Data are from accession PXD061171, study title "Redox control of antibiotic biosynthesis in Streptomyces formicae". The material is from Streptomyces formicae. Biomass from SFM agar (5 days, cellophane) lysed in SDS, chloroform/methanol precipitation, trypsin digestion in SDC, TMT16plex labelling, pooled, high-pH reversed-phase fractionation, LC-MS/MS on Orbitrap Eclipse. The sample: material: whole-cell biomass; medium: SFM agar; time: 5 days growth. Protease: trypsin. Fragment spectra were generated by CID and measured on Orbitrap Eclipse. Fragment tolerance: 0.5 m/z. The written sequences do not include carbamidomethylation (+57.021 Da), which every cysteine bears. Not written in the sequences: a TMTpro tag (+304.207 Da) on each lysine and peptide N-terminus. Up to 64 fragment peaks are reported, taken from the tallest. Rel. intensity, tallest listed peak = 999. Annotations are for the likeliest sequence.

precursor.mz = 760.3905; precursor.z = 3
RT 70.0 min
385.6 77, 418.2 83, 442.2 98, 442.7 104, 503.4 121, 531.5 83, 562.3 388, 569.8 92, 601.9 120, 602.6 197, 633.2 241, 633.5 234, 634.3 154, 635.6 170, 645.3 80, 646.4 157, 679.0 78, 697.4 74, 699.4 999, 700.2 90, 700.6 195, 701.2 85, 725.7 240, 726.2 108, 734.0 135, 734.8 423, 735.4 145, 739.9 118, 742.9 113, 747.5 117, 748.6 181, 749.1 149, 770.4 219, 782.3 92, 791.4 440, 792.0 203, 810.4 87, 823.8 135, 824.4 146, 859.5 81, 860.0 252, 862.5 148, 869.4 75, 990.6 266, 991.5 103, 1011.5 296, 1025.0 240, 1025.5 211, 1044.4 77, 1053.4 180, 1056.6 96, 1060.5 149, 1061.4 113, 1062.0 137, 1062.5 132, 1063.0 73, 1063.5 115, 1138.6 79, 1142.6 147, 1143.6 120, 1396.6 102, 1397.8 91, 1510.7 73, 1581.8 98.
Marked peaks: 385.6 = y8^2+ | 418.2 = b1 | 442.7 = y9^2+ | 503.4 = a2 | 531.5 = b2 | 562.3 = y6 | 633.2 = y7 | 645.3 = y13^2+ | 747.5 = b4 | 770.4 = y8 | 824.4 = y16^2+ or b12^2+ | 859.5 = b13^2+ | 862.5 = b5 | 990.6 = b6 | 991.5 = b6 isotope | 1053.4 = b18^2+ | 1142.6 = y12 | 1143.6 = y12 isotope | 1396.6 = b10 | 1397.8 = b10 isotope
Likeliest peptide: ILTDDQFSGDLHAGGSSVR, confident, 99%
Mods: only the fixed ones
Elemental formula: C91[13C]7H156N26[15N]2O34
Theoretical neutral mass: 2278.1514 Da
Precursor error: -0.8 ppm
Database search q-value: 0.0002
Stretches of unproven order: T3-D4, S8-D10, G14-V18